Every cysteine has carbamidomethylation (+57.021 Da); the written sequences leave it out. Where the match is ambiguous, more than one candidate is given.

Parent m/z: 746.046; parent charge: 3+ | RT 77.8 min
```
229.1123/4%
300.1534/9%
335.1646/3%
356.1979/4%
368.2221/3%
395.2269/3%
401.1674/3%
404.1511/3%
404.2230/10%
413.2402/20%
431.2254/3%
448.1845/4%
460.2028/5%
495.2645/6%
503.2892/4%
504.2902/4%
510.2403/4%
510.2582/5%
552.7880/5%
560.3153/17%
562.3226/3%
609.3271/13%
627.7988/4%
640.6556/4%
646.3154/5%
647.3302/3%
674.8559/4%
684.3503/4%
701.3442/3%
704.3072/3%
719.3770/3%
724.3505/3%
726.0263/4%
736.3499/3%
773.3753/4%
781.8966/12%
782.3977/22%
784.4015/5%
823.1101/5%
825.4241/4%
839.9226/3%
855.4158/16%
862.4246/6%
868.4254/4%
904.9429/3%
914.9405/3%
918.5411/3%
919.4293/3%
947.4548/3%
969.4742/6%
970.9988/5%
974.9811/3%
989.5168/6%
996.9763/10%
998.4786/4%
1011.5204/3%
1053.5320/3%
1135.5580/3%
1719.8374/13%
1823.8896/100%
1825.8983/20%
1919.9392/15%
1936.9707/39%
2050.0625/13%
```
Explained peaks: b3 = 300.1534 | b4-H2O = 395.2269 | y3 = 404.2230 | b4 = 413.2402 | y8++ = 495.2645 | y4 = 503.2892 | b5-NH3 = 510.2582 | y5 = 560.3153 | y13-NH3++ = 773.3753 | y13++ = 781.8966 | y13++ isotope = 782.3977 | y14++ = 855.4158 | y8 = 989.5168 | y15 = 1823.8896 | y16-NH3 = 1919.9392 | y16 = 1936.9707 | y17 = 2050.0625
Best hit: ADILNFTNMLNKDWGVTQR
Conf.: 0.99
Explained intensity: 58%; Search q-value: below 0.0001; From protein: TonB-dependent transporter Oar-like beta-barrel domain-containing protein (Fjoh_3841, A5FD66); Residues: 1026-1044; Observed mass: 2235.116 Da; Order not shown by the fragments: A1-D2, T7-N11, K12-W14, T17-R19

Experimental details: The specimen is from Flavobacterium johnsoniae. The enzyme used for digestion was trypsin. Acquisition was done on timsTOF Pro.